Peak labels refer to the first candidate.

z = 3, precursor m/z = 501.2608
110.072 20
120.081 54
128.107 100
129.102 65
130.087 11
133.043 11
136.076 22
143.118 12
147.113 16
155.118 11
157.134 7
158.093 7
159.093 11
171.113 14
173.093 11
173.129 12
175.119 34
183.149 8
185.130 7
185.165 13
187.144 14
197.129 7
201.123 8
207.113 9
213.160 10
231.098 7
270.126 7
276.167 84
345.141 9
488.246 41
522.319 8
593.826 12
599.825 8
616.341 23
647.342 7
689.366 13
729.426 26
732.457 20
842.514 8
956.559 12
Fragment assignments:
a1 128.107
Imm-C(cam) 133.043
y1-NH3 158.093
y1 175.119
int. TE 231.098
y2 276.167
int. TEN 345.141
y4 488.246
y10 2+ 593.826
y5 616.341
y6 729.426
y7 842.514
y8 956.559
Rank 1: (+42.01)-LC(+57.02)TENLLKPDTR
Est. probability: 90%
Competing matches: none
Modifications: acetylation on the N-terminus and carbamidomethylation on C2
Chemical formula: C63H108N18O22S
Monoisotopic mass: 1500.7606 Da
Mass error: -0.0 ppm
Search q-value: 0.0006
From protein: Integrin beta-4 (ITGB4, P16144)
Position in protein: 827-838
Taxon: Homo sapiens
Order not fixed by the main ion series: L1-C2, T3-E4, P9-D10

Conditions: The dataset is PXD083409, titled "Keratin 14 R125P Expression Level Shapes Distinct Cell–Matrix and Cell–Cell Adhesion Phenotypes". Derived from Homo sapiens. Recorded for this sample: material: integrin adhesion complexes from keratinocytes; time: 72 h culture; extract: DTBP-crosslinked integrin adhesion complex isolation, in-gel trypsin digestion. Digested with trypsin. Instrument used: Q Exactive HF.